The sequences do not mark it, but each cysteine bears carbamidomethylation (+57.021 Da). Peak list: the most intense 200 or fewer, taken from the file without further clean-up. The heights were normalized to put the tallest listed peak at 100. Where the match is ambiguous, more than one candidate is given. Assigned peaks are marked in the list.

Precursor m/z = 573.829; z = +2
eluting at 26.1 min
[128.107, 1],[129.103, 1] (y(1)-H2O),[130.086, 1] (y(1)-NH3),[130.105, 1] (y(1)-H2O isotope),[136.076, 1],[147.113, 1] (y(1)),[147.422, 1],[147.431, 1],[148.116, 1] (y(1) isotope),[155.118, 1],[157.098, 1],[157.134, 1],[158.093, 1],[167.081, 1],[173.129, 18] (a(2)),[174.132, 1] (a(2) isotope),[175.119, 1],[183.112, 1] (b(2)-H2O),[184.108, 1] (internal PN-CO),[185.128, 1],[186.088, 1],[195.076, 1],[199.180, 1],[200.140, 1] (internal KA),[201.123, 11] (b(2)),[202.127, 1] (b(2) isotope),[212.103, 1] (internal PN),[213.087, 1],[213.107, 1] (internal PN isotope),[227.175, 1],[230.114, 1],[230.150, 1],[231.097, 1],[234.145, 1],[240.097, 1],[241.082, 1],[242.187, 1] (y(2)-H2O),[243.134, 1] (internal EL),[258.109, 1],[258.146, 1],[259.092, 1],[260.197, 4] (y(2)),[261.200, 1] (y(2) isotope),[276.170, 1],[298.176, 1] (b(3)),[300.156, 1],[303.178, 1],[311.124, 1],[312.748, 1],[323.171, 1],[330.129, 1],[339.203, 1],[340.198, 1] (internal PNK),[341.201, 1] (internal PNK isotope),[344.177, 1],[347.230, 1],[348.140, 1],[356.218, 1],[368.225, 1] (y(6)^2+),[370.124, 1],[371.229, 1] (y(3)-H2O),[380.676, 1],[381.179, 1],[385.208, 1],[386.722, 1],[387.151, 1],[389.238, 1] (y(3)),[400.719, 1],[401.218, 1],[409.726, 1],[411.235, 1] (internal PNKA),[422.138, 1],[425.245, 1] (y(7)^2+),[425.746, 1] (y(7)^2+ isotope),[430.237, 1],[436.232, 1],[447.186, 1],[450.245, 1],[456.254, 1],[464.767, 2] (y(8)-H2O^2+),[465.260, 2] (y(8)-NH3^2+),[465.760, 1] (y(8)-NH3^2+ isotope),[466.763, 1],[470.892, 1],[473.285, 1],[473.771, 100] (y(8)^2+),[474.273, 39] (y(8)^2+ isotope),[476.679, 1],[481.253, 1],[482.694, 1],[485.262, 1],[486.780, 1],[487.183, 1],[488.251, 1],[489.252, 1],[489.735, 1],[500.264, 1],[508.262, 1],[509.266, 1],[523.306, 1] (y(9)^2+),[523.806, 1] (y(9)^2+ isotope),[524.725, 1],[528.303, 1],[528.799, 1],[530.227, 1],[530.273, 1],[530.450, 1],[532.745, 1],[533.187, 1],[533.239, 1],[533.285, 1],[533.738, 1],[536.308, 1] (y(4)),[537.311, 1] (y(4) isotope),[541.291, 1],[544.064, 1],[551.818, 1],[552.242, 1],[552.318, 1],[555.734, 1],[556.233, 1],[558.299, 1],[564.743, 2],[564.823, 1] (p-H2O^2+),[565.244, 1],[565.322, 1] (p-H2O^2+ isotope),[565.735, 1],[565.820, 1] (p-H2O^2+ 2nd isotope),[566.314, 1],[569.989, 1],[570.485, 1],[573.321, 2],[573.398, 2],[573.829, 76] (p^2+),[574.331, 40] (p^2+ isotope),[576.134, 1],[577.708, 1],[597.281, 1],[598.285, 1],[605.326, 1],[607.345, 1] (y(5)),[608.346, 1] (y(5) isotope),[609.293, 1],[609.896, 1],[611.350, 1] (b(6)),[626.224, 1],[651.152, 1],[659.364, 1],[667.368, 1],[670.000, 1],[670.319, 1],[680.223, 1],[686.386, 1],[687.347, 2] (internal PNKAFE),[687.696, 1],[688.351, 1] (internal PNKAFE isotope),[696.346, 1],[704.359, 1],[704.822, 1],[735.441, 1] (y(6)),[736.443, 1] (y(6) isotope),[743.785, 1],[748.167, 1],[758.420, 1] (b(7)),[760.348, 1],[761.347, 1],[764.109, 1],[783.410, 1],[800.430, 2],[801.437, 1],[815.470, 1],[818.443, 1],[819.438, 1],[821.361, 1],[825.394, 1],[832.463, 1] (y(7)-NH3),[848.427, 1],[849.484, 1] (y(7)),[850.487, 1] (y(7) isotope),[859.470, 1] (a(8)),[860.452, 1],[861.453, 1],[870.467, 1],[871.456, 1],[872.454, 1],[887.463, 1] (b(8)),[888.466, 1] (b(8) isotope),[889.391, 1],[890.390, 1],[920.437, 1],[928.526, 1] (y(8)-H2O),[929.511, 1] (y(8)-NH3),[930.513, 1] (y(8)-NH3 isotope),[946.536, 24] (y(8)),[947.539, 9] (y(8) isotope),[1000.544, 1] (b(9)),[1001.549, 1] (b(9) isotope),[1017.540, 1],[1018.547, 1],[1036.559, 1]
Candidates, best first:
1. TVPNKAFELK | 0.99
Modifications: none | Backbone bonds with an ion: 9 of 9

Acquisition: Experimental condition: run type: standard. Fragmentation | HCD. The peptides are synthetic standards.